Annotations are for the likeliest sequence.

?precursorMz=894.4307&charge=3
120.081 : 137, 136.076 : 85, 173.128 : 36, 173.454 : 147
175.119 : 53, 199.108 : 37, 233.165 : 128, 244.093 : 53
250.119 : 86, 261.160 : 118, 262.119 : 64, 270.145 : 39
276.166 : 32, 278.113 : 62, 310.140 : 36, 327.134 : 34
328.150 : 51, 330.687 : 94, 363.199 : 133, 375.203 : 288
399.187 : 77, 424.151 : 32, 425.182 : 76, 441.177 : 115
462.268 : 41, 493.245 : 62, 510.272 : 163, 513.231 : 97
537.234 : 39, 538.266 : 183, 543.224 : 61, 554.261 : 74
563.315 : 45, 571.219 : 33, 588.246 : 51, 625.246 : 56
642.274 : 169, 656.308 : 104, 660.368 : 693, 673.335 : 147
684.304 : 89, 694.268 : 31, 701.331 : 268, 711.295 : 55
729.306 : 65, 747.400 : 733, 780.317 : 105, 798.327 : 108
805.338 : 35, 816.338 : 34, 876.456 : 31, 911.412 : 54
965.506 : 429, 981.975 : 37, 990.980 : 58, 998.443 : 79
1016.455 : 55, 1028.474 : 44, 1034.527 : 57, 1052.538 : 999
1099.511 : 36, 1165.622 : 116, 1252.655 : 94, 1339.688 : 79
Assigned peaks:
m/z 120.08: imm. F
m/z 136.08: imm. Y
m/z 175.12: y1
m/z 199.11: internal PT
m/z 233.17: a2
m/z 244.09: internal NE
m/z 250.12: internal NY-CO
m/z 261.16: b2
m/z 262.12: internal FN
m/z 276.17: y2
m/z 278.11: internal NY
m/z 310.14: internal PTE-H2O
m/z 327.13: internal YY
m/z 328.15: internal PTE
m/z 330.69: y6^2
m/z 363.20: y3
m/z 375.20: b3
m/z 399.19: internal PTEA
m/z 425.18: internal FNY
m/z 441.18: internal NYY
m/z 462.27: y4
m/z 510.27: a4
m/z 513.23: internal PTEAN
m/z 538.27: b4
m/z 563.32: y5
m/z 588.25: internal FNYY
m/z 642.27: internal PTEANE
m/z 660.37: y6
m/z 673.34: a5
m/z 684.30: b5-NH3
m/z 701.33: b5
m/z 747.40: y7
m/z 876.46: y8-H2O
m/z 965.51: y9
m/z 981.98: y19-H2O^2
m/z 990.98: y19^2
m/z 1028.47: b8
m/z 1034.53: y10-H2O
m/z 1052.54: y10
m/z 1099.51: b9
m/z 1165.62: y11
m/z 1252.66: y12
m/z 1339.69: y13
Best hit: LFNYYPTEANESSISAFSPTVSTR (near certain)
Formula: C120H177N29O41; Precursor error: +1.7 ppm; Matched intensity: 83%; Source protein: Heat shock protein Hsp20 (SMUL_0547, A0AA86AL32)

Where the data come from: Species in the dataset: Sulfurospirillum multivorans and Sulfurospirillum cavolei NBRC 109482. The sample: material: cells; extract: crude extract, short SDS gel cleanup. The sample was digested using trypsin. Instrument used: Orbitrap Fusion. Fragmentation used: HCD.